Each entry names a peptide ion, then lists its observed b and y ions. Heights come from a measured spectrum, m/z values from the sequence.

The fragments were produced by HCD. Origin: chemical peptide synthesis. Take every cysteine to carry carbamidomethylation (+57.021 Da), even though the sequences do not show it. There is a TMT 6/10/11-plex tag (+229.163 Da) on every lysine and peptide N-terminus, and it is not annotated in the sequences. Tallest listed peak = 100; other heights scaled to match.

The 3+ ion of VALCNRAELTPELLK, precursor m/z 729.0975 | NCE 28
329.239 30 b1
376.276 52 y1
400.276 16 b2
414.773 37 y5^2+
465.297 8 y6^2+
472.271 26 b6^2+
489.360 31 y2
507.789 5 b7^2+
513.360 10 b3
572.311 52 b8^2+
602.444 33 y3
628.853 24 b9^2+
673.390 9 b4
679.377 61 b10^2+
731.486 12 y4
792.424 35 b12^2+
828.539 84 y5
836.966 13 y12^2+
848.966 22 b13^2+
893.508 11 y13^2+
905.508 15 b14^2+
929.027 53 y14^2+
1014.572 100 b7
1042.671 15 y7
1357.746 10 b10

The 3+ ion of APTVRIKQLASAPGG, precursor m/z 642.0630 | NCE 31
230.114 100 y3
301.151 8 y4
301.207 13 b1
377.742 2 b5^2+
598.376 13 b4
612.913 1 b7^2+
676.943 2 b8^2+
733.485 4 b9^2+
769.003 12 b10^2+
812.519 40 b11^2+
848.038 49 b12^2+

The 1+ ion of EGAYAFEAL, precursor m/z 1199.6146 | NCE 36
203.139 1 y2
359.213 34 b1
416.234 38 b2
487.271 98 b3
650.335 100 b4
721.372 76 b5
868.440 29 b6
997.483 20 b7
1068.520 4 b8

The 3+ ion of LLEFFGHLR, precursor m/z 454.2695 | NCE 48
175.119 37 y1
213.135 7 y3^2+
241.645 2 y4^2+
288.203 17 y2
343.254 100 b1
425.262 5 y3
456.338 44 b2
482.283 19 y4
585.381 24 b3
629.352 5 y5

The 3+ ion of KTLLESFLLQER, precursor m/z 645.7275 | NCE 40
175.119 80 y1
294.218 17 b1^2+
304.162 8 y2
344.742 48 b2^2+
401.284 65 b3^2+
432.220 15 y3
457.826 36 b4^2+
522.347 65 b5^2+
545.304 26 y4
565.863 100 b6^2+
587.428 8 b1
639.397 69 b7^2+
658.388 24 y5
688.476 7 b2
695.939 39 b8^2+
752.481 7 b9^2+
801.560 8 b3
805.457 20 y6
816.510 2 b10^2+
881.032 8 b11^2+
892.489 48 y7
914.644 6 b4
1021.531 35 y8
1043.687 7 b5
1130.719 10 b6
1134.615 33 y9
1247.699 14 y10
1277.787 5 b7
1348.747 18 y11
1390.871 3 b8

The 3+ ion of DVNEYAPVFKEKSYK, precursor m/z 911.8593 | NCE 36
345.197 100 b1
376.276 76 y1
444.266 43 b2
492.318 19 y4^2+
539.339 20 y2
556.839 7 y5^2+
558.308 33 b3
626.371 31 y3
687.351 84 b4
735.468 14 y6^2+
809.003 32 y7^2+
811.453 13 b10^2+
850.414 61 b5
875.974 14 b11^2+
907.063 85 y9^2+
921.452 67 b6
942.582 31 y10^2+
983.629 21 y4
1024.113 18 y11^2+
1054.603 8 b12^2+
1088.635 11 y12^2+
1112.672 11 y5
1117.573 9 b8
1145.656 18 y13^2+
1195.190 13 y14^2+

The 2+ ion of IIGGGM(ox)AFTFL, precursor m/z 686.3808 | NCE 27
132.102 3 y1
279.170 100 y2
343.254 8 b1
380.218 19 y3
456.338 12 b2
513.360 3 b3
527.286 5 y4
570.381 5 b4
598.324 14 y5
627.403 16 b5
774.438 53 b6
845.475 92 b7
992.544 52 b8
1093.591 59 b9
1240.660 2 b10

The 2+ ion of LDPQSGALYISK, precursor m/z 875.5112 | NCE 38
343.254 18 b1
376.276 13 y1
458.281 100 b2
463.308 23 y2
555.334 1 b3
576.392 12 y3
683.393 6 b4
739.455 14 y4
770.425 2 b5
827.446 3 b6
852.539 7 y5
898.483 11 b7
923.576 3 y6
980.598 6 y7
1011.567 7 b8
1067.630 6 y8
1174.631 6 b9
1195.688 1 y9
1287.715 3 b10
1292.741 26 y10
1374.747 1 b11
1407.768 3 y11

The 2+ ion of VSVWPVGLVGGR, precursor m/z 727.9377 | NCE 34
175.119 17 y1
232.140 3 y2
289.162 10 y3
329.239 86 b1
377.732 1 y8^2+
388.230 8 y4
416.271 54 b2
470.772 1 y9^2+
501.314 3 y5
515.339 79 b3
558.336 11 y6
657.404 8 y7
701.418 81 b4
754.457 100 y8
798.471 3 b5
897.540 11 b6
940.536 52 y9
954.561 17 b7
1039.605 19 y10
1067.645 13 b8
1126.637 76 y11
1166.714 6 b9
1223.735 2 b10
1280.756 4 b11

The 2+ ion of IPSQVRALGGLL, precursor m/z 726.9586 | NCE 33
245.186 2 y2
343.254 100 b1
455.787 5 b6^2+
491.306 2 b7^2+
547.848 2 b8^2+
555.835 3 y11^2+
576.359 2 b9^2+
604.869 3 b10^2+
655.398 3 b4
661.411 8 b11^2+
699.451 2 y7
754.466 1 b5
1013.610 1 y10
1110.663 56 y11

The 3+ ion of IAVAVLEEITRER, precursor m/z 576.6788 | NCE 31
175.119 46 y1
304.162 7 y2
337.701 27 y5^2+
343.254 14 b1
402.222 53 y6^2+
414.291 9 b2
466.743 6 y7^2+
513.360 19 b3
523.285 9 y8^2+
561.310 9 y4
572.820 8 y9^2+
584.397 66 b4
608.338 8 y10^2+
657.872 11 y11^2+
674.394 6 y5
683.465 80 b5
693.391 41 y12^2+
712.937 18 b11^2+
777.459 100 b12^2+
796.549 21 b6
803.437 10 y6
925.592 24 b7
932.480 10 y7
1054.635 13 b8

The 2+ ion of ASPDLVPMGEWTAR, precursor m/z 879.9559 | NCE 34
175.119 36 y1
246.156 8 y2
301.207 65 b1
347.204 3 y3
388.239 85 b2
533.283 29 y4
600.319 100 b4
713.403 53 b5
719.347 8 y6
812.472 90 b6
947.440 77 y8
1040.565 3 b8
1046.509 21 y9
1159.593 59 y10
1226.629 13 b10
1274.620 3 y11
1371.673 39 y12
1458.705 17 y13

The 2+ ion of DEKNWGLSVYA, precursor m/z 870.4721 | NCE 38
253.118 16 y2
345.197 18 b1
474.240 10 b2
566.314 22 b5^2+
594.824 100 b6^2+
651.366 59 b7^2+
694.882 77 b8^2+
744.417 12 b9^2+
825.948 2 b10^2+
831.498 4 b3
945.541 7 b4
1131.620 3 b5
1188.641 6 b6
1301.725 3 b7
1388.757 3 b8